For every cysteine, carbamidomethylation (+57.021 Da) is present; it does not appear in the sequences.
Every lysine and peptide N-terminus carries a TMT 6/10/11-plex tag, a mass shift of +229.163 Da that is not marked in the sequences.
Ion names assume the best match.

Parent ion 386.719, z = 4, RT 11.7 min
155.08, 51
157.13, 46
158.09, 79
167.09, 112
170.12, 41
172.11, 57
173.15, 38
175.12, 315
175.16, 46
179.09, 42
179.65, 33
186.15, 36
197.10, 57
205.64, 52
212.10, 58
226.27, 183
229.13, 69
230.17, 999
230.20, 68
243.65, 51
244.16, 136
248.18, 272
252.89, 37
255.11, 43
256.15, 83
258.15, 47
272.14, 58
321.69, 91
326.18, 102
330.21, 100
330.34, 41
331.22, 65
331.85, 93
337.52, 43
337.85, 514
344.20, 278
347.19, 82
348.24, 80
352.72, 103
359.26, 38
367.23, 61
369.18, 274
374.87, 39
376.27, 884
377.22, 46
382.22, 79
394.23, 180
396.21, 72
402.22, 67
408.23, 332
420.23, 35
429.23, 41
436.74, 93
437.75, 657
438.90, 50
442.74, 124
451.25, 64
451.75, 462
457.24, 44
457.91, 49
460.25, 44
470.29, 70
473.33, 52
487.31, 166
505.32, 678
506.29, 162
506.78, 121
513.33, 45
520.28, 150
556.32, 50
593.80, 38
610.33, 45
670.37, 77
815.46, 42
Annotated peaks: y1 = 376.27, y2 = 505.32, y3++ = 321.69, y5++ = 429.23, b1 = 331.22, b2 = 487.31, b2++ = 244.16, b4++ = 344.20, b5 = 815.46, b5++ = 408.23, b6++ = 451.75, b7++ = 520.28, b7+++ = 347.19, y5-H2O++ = 420.23, b2-NH3 = 470.29, b4-NH3 = 670.37, b6-H2O++ = 442.74, precursor-H2O++++ = 382.22, whole tag = 230.17
Peptide: TRAEQSHEK
Confidence: very strong
Mods: only the fixed ones
Chemical formula: C59[13C]8H112N18[15N]2O21
Monoisotopic mass: 1542.8520 Da
Explained intensity: 47%
Cleavages seen: 7 of 8
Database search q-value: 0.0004
From protein: Dysbindin domain-containing protein 1 (DBNDD1, Q9H9R9)
Location: 125-133
Residues the ladder does not order: A3-E4

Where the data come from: The sample analysed here came from Homo sapiens. Enzyme used for proteolysis: trypsin. Which instrument and fragmentation? Orbitrap Fusion and HCD.